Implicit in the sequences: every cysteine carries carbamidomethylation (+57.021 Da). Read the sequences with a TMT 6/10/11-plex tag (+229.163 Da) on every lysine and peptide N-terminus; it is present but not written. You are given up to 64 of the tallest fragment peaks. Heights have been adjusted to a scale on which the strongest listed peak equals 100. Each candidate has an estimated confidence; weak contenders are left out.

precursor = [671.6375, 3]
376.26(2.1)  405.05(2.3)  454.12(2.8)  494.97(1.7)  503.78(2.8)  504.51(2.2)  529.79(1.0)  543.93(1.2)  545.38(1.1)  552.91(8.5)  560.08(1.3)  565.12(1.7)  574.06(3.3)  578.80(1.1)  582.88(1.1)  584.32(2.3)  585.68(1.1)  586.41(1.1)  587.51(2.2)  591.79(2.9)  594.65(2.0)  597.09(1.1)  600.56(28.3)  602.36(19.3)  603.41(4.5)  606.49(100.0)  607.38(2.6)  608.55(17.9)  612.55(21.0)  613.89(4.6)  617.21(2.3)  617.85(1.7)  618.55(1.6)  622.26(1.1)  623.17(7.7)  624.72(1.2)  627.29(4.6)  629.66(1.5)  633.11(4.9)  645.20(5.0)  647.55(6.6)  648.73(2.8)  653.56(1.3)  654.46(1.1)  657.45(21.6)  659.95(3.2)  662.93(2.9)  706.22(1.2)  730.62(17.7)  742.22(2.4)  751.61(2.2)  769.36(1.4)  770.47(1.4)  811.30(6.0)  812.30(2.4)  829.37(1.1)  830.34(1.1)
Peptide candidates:
1) FNGGHS(ph)PTHS(ph)PEK - 0.85
2) FNGGHSPT(ph)HS(ph)PEK - 0.10
3) FNGGHS(ph)PT(ph)HSPEK - 0.05
Modifications: phosphorylation on S6 and phosphorylation on S10; Precursor error: -2.6 ppm; Bond coverage: 3 of 12; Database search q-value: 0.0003; From protein: CD2-associated protein (CD2AP, Q9Y5K6); Position in protein: 505-517
Assignments (top candidate):
376.26(2.1)[y1]  405.05(2.3)[?]  454.12(2.8)[?]  494.97(1.7)[?]  503.78(2.8)[?]  504.51(2.2)[?]  529.79(1.0)[?]  543.93(1.2)[?]  545.38(1.1)[?]  552.91(8.5)[y7++]  560.08(1.3)[?]  565.12(1.7)[?]  574.06(3.3)[b9-H3PO4++]  578.80(1.1)[?]  582.88(1.1)[?]  584.32(2.3)[y3-H2O]  585.68(1.1)[?]  586.41(1.1)[?]  587.51(2.2)[?]  591.79(2.9)[?]  594.65(2.0)[?]  597.09(1.1)[?]  600.56(28.3)[?]  602.36(19.3)[y3]  603.41(4.5)[y3 M+1]  606.49(100.0)[?]  607.38(2.6)[?]  608.55(17.9)[?]  612.55(21.0)[?]  613.89(4.6)[?]  617.21(2.3)[?]  617.85(1.7)[?]  618.55(1.6)[?]  622.26(1.1)[?]  623.17(7.7)[?]  624.72(1.2)[?]  627.29(4.6)[?]  629.66(1.5)[?]  633.11(4.9)[?]  645.20(5.0)[?]  647.55(6.6)[?]  648.73(2.8)[?]  653.56(1.3)[?]  654.46(1.1)[?]  657.45(21.6)[b10-H3PO4++]  659.95(3.2)[?]  662.93(2.9)[?]  706.22(1.2)[?]  730.62(17.7)[?]  742.22(2.4)[?]  751.61(2.2)[?]  769.36(1.4)[?]  770.47(1.4)[?]  811.30(6.0)[?]  812.30(2.4)[?]  829.37(1.1)[?]  830.34(1.1)[?]

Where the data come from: Organism(s): Homo sapiens. Enzyme: trypsin. Recorded with CID fragmentation (instrument: Orbitrap Fusion Lumos). Fragment m/z values are accurate only to about 0.5.